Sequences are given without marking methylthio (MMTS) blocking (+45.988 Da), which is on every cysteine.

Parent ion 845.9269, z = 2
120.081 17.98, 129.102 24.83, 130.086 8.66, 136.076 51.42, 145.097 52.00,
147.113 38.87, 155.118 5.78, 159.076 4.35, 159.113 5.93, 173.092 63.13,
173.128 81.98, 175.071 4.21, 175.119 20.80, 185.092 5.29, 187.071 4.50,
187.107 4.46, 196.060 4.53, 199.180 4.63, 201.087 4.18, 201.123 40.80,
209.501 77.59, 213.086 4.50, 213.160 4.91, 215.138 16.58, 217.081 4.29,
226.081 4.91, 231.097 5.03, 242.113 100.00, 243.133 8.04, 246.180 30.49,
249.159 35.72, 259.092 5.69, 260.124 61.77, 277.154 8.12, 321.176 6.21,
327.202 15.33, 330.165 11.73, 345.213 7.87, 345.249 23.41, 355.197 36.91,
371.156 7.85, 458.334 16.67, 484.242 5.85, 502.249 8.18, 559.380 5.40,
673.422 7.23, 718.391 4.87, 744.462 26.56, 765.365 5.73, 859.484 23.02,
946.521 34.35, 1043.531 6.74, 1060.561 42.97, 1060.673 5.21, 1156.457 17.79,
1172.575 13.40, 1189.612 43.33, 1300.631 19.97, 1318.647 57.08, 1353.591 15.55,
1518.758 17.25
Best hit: TASIEENSDANTLVVK
How sure: almost certain
Alternative assignments: n/a
Error: -1.7 ppm
Share of listed intensity explained: 73%
Bond coverage: 14 of 15
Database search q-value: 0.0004
Order taken from the database: T1-A2
Labelled peaks:
129.10,y1-H2O
130.09,y1-NH3
145.10,a2
147.11,y1
159.08,internal AS
173.09,b2
173.13,internal SI-CO
187.07,internal DA
201.12,internal SI
213.16,internal LV
215.14,internal TL
231.10,internal EE-CO
242.11,b3-H2O
243.13,internal IE
246.18,y2
259.09,internal EE
260.12,b3
330.17,internal SIE
345.25,y3
355.20,b4-H2O
458.33,y4
484.24,b5-H2O
502.25,b5
559.38,y5
673.42,y6
744.46,y7
859.48,y8
946.52,y9
1043.53,y10-NH3
1060.56,y10
1172.58,y11-NH3
1189.61,y11
1300.63,y12-H2O
1318.65,y12
1518.76,y14

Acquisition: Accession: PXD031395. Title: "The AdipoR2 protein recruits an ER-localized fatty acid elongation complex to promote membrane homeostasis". Organisms in this study: Caenorhabditis elegans and Homo sapiens. Sample conditions: strain: HEK293; material: cells; genotype: HA::AdipoR2 stable expression; extract: anti-HA immunoprecipitate; method: Q Exactive HF, HCD. The digestion used trypsin. The fragments were produced by HCD.